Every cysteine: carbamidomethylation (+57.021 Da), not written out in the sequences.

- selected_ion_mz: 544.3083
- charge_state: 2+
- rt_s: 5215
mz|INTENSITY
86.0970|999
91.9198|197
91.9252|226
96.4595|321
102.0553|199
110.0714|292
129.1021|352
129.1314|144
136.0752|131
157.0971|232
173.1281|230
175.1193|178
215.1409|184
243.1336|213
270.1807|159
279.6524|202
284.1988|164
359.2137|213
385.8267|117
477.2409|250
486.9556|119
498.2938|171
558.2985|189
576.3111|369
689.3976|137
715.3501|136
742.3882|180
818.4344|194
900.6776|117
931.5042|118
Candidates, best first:
* GVLEIVSGASR, probability 99%
Monoisotopic mass: 1086.6033 Da; Error: -1.2 ppm; Explained intensity: 57%; Bonds covered: 6 of 10; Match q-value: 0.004; Measured neutral mass: 1086.602 Da; Order not shown by the fragments: G1-V2, S7-S10
Explained peaks: 86.0970 is Imm-L/I, 102.0553 is Imm-E, 129.1021 is a2, 157.0971 is b2, 175.1193 is y1, 215.1409 is internal-LE-28, 243.1336 is internal-LE, 270.1807 is b3, 279.6524 is y6-18^2, 477.2409 is y5, 558.2985 is y6-18, 576.3111 is y6, 689.3976 is y7, 818.4344 is y8

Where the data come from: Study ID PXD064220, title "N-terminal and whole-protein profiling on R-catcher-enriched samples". Experimental condition: organism: Homo sapiens; material: cell line lysate, R-catcher-enriched proteins; treatment: R-catcher pull-down (N-terminal arginylation binder); extract: whole-protein tryptic digest, high-pH RPLC fractionated; fraction: high-pH fraction 09. Protein cleavage by trypsin. Instrument: Q Exactive; fragmentation: HCD.